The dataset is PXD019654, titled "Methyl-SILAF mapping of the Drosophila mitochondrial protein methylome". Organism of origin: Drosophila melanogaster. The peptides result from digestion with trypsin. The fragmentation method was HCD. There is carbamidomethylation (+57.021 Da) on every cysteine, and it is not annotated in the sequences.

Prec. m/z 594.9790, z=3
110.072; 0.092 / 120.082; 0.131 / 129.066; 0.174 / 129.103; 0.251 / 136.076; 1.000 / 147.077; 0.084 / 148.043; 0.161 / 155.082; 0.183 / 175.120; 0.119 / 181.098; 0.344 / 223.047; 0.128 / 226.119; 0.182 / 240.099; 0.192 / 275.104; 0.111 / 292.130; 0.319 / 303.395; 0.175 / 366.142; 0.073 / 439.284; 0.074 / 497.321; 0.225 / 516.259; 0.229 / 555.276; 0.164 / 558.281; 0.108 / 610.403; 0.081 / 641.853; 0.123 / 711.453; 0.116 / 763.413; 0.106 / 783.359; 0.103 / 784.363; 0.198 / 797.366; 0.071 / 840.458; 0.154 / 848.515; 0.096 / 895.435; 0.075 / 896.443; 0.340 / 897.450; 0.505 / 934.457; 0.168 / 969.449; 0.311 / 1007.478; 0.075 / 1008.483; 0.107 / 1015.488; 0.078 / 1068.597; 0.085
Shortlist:
* EQSGVDVGYHTIPKPR	firm, 99%
Elemental formula: C78H123N23O25 | Monoisotopic mass: 1781.9060 Da | Precursor mass error: +5.1 ppm | Intensity explained: 31% | Bonds covered: 8 of 15 | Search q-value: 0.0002 | Protein: GH08048p (Dmel\CG1774, Q9V9W4) | Protein positions: 70-85 | Neutral mass: 1781.915 Da | Stretches of unproven order: E1-Q2, S3-V5, D6-V7, G8-Y9, P13-P15
Marked peaks:
  136.076 imm Y
  497.321 y4
  240.099 b2-H2O
  641.853 y11 2+
  175.120 y1
  711.453 y6
  763.413 y14 2+
  848.515 y7
  110.072 imm H
  1068.597 y9
  610.403 y5